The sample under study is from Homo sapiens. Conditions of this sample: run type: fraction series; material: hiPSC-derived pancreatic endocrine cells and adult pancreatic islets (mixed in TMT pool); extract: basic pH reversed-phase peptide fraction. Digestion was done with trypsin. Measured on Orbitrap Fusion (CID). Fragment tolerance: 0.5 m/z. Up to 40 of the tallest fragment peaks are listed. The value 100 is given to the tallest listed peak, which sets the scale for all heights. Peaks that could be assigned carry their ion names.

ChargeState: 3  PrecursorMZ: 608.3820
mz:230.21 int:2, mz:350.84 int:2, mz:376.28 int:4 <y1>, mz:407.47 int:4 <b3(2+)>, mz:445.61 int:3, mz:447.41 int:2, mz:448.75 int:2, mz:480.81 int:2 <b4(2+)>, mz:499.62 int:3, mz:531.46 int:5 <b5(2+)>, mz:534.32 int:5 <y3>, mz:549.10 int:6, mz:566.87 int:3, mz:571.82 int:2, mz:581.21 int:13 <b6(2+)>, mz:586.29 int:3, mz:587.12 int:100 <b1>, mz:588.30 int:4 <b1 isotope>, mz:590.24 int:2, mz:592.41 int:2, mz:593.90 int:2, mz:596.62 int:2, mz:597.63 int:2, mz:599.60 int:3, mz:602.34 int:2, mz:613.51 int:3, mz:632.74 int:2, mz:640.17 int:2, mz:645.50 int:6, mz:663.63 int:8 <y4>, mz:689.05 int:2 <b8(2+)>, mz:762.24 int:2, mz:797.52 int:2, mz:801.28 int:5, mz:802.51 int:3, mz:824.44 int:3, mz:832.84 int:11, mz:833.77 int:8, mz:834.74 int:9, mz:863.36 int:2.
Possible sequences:
1. [+229.1629]-K[+229.1629]LLM[+15.9949]TVESAK[+229.1629]: 0.99
Formula: C73[13C]12H150N15[15N]3O22S
Calculated monoisotopic mass: 1822.1206 Da
Matched intensity: 60%
Organism: Homo sapiens
Neutral mass: 1822.124 Da